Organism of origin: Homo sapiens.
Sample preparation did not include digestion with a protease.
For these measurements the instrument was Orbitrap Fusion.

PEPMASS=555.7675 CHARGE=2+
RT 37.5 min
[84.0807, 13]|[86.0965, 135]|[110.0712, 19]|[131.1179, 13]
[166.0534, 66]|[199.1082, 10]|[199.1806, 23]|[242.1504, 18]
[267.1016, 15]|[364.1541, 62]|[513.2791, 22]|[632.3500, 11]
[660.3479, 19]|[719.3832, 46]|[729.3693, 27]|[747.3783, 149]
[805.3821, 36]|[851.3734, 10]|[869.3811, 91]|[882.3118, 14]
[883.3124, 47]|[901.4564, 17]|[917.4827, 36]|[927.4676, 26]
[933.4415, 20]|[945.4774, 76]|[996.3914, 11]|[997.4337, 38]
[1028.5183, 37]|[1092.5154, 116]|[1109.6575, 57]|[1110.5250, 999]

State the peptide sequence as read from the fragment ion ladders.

The precursor has m/z 555.7675 and charge 2+, which gives a neutral mass of 1109.520 Da.

y series | from C-terminus | start H2O + H+ (19.018):
y1 166.0534: +147.0356 = M(+15.99)
y2 267.1016: +101.0482 = T
y3 364.1541: +97.0525 = P
y? 869.3811: +505.2270 = a gap of unknown composition
y? 997.4337: +128.0526 = Q
From the last y ion up to MH+: 113.09 = L/I

The b series is read from the N-terminus and starts from a proton (1.007):
b2 242.1504: +241.1431 = tentatively L/I + Q, order unknown
b4 513.2791: +271.1287 = tentatively D + R, order unknown
b5 660.3479: +147.0688 = F
b6 747.3783: +87.0304 = S
b8 945.4774: +198.0991 = tentatively P + T, order unknown
Last b -> MH+ - H2O (whole peptide): 147.04 = M(+15.99)

The steps fix LQ<gap 271.1287>FSPTM(ox), where a mass stands for residues that they leave open. L = Leu or Ile.

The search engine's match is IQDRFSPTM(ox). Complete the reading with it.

271.1287 Da is DR, whose residues add up to 271.128.
Whole peptide: calculated 1109.518 Da, measured 1109.520.

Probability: 0.99
Fragment ions: 86.0965 imm L/I, 166.0534 y1+, 242.1504 b2+, 267.1016 y2+, 364.1541 y3+, 513.2791 b4+, 632.3500 a5+, 660.3479 b5+, 719.3832 a6+, 729.3693 b6-H2O+, 747.3783 b6+, 805.3821 y7-CH4SO+, 851.3734 y7-H2O+, 869.3811 y7+, 917.4827 a8+, 927.4676 b8-H2O+, 933.4415 y8-CH4SO+, 945.4774 b8+, 997.4337 y8+, 1110.5250 prec+